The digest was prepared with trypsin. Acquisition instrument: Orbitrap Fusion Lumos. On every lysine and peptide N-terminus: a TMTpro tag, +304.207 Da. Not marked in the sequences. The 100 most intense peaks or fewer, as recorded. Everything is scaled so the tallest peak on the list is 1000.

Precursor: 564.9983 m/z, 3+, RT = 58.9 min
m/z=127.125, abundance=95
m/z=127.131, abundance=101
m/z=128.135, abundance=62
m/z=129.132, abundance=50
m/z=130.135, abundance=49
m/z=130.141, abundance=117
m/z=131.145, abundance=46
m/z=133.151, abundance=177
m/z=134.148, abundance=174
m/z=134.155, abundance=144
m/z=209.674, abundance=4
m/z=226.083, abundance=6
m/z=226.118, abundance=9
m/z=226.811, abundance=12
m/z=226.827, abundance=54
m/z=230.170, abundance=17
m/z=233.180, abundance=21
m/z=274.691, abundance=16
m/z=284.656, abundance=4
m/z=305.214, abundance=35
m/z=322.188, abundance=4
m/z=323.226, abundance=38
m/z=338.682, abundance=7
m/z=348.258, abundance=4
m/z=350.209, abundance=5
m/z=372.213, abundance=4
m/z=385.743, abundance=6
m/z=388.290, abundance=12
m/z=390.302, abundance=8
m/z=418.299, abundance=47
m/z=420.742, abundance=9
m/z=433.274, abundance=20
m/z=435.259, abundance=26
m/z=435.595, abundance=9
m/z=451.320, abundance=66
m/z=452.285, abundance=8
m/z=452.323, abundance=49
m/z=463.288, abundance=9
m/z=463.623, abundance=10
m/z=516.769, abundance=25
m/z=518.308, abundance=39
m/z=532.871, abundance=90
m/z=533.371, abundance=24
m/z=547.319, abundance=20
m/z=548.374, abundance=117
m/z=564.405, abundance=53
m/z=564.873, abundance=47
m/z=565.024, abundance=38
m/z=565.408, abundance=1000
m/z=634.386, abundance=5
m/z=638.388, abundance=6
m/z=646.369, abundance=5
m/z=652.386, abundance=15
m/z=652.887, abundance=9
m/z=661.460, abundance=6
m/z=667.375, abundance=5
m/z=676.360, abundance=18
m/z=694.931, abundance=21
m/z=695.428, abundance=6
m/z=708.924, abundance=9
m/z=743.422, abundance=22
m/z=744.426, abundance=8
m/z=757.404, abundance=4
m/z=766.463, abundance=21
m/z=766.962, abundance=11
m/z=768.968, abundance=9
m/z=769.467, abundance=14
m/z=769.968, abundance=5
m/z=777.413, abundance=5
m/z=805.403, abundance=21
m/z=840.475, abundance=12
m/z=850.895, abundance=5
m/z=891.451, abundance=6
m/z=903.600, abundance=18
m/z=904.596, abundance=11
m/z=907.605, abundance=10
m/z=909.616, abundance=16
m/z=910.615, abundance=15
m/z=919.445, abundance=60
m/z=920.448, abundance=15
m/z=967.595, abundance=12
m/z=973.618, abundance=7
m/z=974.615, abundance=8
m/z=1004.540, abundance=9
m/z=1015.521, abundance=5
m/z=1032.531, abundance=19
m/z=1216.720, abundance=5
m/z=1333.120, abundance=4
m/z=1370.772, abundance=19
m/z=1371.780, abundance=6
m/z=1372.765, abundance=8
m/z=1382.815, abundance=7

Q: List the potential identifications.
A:
  QNEENLLPK - very high

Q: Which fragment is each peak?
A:
reporter 127.125
reporter 127.131
reporter 128.135
reporter 129.132
reporter 130.135
reporter 130.141
reporter 131.145
reporter 133.151
reporter 134.148
reporter 134.155
y2++ 274.691
tag ion 305.214
b1 433.274
y1 451.320
b2 547.319
y2 548.374
y3 661.460
b3 676.360
a4 777.413
b4 805.403
a5 891.451
b5 919.445
b5 13C 920.448
a6 1004.540
b6 1032.531

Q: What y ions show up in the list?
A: y1, y2 and y3.